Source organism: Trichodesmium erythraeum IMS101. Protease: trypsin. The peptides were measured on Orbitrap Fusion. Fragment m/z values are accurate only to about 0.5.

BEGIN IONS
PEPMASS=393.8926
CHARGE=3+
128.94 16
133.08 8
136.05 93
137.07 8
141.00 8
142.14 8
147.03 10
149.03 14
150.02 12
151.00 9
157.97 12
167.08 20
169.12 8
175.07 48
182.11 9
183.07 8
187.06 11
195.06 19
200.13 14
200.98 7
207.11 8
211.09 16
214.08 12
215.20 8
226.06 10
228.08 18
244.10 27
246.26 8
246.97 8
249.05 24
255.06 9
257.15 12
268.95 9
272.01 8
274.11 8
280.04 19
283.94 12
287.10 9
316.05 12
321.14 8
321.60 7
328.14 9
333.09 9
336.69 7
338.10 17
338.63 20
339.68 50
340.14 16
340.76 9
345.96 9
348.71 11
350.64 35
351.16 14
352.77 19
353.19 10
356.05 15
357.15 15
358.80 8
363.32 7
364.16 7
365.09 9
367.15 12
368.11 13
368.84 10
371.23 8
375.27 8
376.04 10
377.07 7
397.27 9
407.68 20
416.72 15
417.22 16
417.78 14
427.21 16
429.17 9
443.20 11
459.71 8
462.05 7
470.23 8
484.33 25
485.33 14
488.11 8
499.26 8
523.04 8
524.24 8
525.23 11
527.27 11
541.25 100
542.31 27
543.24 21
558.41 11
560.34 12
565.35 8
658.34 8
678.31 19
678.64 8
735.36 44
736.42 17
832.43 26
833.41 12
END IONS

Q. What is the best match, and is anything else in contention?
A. LYAPGHGPLVR (0.99)

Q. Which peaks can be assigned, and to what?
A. imm(Y) = 136.05; y1 = 175.07; y2-NH3 = 257.15; y2 = 274.11; y6^2 = 339.68; b7^2 = 348.71; y7^2 = 368.11; b8^2 = 397.27; y8^2 = 416.72; b4-H2O = 427.21; y4 = 484.33; y5 = 541.25; y5 iso1 = 542.31; y6 = 678.31; y7 = 735.36; y7 iso1 = 736.42; y8 = 832.43; y8 iso1 = 833.41

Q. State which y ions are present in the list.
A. y1, y2, y4, y5, y6, y7 and y8.